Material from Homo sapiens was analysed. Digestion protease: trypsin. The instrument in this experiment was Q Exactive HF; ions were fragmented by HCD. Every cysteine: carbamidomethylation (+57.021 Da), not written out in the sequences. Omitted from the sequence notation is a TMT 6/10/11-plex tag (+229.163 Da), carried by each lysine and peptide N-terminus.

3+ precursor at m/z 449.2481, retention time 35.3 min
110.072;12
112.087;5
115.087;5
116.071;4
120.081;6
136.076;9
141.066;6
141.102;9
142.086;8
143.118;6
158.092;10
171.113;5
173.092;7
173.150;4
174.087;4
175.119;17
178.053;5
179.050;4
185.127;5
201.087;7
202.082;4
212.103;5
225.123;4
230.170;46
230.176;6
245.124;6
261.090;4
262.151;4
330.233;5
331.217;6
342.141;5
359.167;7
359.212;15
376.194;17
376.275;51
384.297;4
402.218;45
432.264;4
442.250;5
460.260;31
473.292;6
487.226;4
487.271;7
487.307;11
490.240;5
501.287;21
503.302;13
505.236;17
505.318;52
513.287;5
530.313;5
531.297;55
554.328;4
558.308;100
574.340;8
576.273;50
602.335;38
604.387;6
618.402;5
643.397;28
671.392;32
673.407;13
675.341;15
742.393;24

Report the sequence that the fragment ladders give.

The 3+ precursor at m/z 449.2481 corresponds to a neutral mass of 1344.722 Da.

y series, read from the C-terminus, beginning at water plus a proton (19.018):
y1 175.119: +156.101 = R
y2 262.151: +87.032 = S
y3 376.194: +114.043 = N
y4 505.236: +129.042 = E
y5 576.273: +71.037 = A
y6 675.341: +99.068 = V
The last y ion falls 670.39 short of MH+, which corresponds to residues not identified by this step

Reading the b ions from the N-terminus, with a proton (1.007) as the start:
b2 402.218: +401.211 = a gap, perhaps D + G, after taking off the terminal +229.16
b3 501.287: +99.069 = V
b4 558.308: +57.021 = G
b5 671.392: +113.084 = L/I

From these steps alone: [gap 401.211]VGLVAENSR. L is written for L/I.

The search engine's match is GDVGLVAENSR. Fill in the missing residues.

The gap of 401.211 is (tmt)-GD, calculated 401.211.
Peptide mass: 1344.720 Da (calculated).

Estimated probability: 0.99
Ion assignments: y1 = 175.119, y2 = 262.151, y3 = 376.194, y4 = 505.236, y5 = 576.273, y6 = 675.341, b2 = 402.218, b3 = 501.287, b4 = 558.308, b5 = 671.392, y1-NH3 = 158.092, y2-NH3 = 245.124, y3-NH3 = 359.167, y4-H2O = 487.226, a3 = 473.292, a4 = 530.313, a5 = 643.397, imm. R-NH3 = 112.087, tag ion = 230.170